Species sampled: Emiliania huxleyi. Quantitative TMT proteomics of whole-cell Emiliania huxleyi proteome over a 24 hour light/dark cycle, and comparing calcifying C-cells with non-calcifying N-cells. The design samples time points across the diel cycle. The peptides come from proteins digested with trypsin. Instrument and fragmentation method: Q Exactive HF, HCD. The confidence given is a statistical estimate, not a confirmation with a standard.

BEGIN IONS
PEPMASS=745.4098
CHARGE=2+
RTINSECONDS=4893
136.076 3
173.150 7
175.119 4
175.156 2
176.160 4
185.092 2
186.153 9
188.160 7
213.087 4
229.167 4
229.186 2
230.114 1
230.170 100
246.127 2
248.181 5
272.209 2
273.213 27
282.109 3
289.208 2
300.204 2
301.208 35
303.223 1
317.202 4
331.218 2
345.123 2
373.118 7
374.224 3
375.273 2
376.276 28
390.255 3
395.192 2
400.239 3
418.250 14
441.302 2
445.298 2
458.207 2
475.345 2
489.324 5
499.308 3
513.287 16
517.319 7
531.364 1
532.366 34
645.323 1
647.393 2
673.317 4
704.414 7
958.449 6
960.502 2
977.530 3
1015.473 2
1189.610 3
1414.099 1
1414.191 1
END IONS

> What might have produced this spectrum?
(tmt)-APDC(cam)IGDGVK(tmt) (0.99)

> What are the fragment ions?
185.092: int. PD-CO; 213.087: int. PD; 230.170: cleaved tag; 273.213: a1+; 301.208: b1+; 373.118: int. PDC(cam); 376.276: y1+; 475.345: y2+; 513.287: b3+; 532.366: y3+; 645.323: a4+; 647.393: y4+; 673.317: b4+; 704.414: y5+; 958.449: b7+; 960.502: y7-NH3+; 977.530: y7+; 1015.473: b8+; 1189.610: y9+

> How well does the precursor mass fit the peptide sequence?
The calculated m/z comes out at 745.4079, for an error of +2.6 ppm.